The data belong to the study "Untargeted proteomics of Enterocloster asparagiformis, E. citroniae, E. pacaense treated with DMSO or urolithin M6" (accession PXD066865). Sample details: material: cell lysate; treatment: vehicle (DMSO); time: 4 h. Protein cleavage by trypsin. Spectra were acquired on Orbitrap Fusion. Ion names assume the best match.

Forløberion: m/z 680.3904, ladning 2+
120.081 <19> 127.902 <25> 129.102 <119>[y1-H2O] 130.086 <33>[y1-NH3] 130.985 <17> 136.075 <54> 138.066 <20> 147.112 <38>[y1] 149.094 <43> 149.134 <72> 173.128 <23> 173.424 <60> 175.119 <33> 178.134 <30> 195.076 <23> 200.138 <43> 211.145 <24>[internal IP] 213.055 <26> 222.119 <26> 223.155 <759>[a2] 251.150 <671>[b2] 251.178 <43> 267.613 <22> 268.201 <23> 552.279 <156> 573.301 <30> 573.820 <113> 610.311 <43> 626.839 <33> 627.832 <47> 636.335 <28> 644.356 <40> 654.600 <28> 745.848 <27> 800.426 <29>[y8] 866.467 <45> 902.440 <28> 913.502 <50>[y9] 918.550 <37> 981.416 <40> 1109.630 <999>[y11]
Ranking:
1. HIPVLAVQSGNPK	highly likely, 90%
Theoretical neutral mass: 1358.7670 Da
Mass error: -0.6 ppm
Explained intensity: 68%
Bonds covered: 4 of 12
Measured neutral mass: 1358.766 Da